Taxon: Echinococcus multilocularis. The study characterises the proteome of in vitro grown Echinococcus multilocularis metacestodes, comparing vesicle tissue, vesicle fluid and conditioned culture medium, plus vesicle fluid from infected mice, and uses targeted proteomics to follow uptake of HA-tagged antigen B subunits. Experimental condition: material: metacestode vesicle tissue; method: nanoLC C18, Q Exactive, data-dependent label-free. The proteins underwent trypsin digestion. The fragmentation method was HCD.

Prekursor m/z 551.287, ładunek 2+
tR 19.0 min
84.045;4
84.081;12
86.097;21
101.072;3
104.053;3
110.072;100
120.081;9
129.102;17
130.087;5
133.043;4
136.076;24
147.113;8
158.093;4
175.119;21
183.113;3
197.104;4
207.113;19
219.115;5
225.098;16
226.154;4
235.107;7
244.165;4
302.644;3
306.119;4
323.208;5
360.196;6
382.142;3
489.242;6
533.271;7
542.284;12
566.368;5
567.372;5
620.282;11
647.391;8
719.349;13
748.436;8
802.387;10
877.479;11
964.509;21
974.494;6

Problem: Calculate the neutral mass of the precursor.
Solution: Computed: 1100.559 Da. Method: (m/z − 1.00728) × 2.

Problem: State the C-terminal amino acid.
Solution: Residue: arginine (R).

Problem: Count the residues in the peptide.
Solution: Number of residues: 9.

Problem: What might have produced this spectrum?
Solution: HSETPYVIR
Conf.: 99%

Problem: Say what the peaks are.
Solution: imm. E-H2O at 84.045, imm. L/I at 86.097, imm. H at 110.072, imm. Y at 136.076, y1-NH3 at 158.093, y1 at 175.119, a2 at 197.104, b2 at 225.098, precursor-H2O++ at 542.284, y5 at 647.391, y6 at 748.436, y7 at 877.479, y8 at 964.509
Looks chimeric with: AYM[+15.9949]VMENAR [z=2] - b2 at 235.107, y3 at 360.196, b3 at 382.142, y4 at 489.242, y5 at 620.282, y6 at 719.349